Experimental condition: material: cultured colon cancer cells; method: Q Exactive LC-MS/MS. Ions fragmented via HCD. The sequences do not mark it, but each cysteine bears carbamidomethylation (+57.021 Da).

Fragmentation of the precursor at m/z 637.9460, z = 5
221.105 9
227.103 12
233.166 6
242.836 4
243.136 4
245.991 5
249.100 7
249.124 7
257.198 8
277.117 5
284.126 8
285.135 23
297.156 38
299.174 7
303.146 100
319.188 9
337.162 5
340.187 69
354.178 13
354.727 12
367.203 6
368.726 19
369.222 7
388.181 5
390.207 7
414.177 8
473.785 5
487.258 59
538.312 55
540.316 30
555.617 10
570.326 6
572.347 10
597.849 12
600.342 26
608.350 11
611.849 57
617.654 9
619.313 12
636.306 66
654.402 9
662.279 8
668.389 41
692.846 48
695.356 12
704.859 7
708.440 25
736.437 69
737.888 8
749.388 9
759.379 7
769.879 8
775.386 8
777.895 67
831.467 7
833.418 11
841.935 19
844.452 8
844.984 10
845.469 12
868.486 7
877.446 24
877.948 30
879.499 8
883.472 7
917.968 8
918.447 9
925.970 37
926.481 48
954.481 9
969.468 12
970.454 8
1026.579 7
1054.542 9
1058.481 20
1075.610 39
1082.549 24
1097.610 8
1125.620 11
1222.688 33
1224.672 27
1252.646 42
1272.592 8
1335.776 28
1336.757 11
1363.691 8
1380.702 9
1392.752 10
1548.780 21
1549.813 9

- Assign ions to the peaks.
  303.146 = y2; 662.279 = y5; 388.181 = y6 2+; 1058.481 = y9; 636.306 = y11 2+; 692.846 = y12 2+; 749.388 = y13 2+; 777.895 = y14 2+; 841.935 = y15 2+; 877.446 = y16 2+; 925.970 = y17 2+; 617.654 = y17 3+; 257.198 = b2; 540.316 = b5; 319.188 = b6 2+; 736.437 = b7; 368.726 = b7 2+; 473.785 = b9 2+; 1075.610 = b10; 538.312 = b10 2+; 1222.688 = b11; 611.849 = b11 2+; 1335.776 = b12; 668.389 = b12 2+; 844.984 = b16 2+; 285.135 = y2-H2O; 414.177 = y3-NH3; 833.418 = y15-NH3 2+; 708.440 = a7; 227.103 = internal PE; 243.136 = internal LE; 249.124 = internal EF-CO; 277.117 = internal EF; 284.126 = internal GPE; 297.156 = internal PAQ; 299.174 = internal QGL; 337.162 = internal AQH; 340.187 = internal PLE; 354.178 = internal PAQG; 390.207 = internal LEF; 487.258 = internal PLEF; 600.342 = internal PLEFI; 877.948 = y16 2+ iso1

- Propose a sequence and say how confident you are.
  1. KKGPEPVPLEFIPAQGLLGRPGELCAQHF	near certain, 99%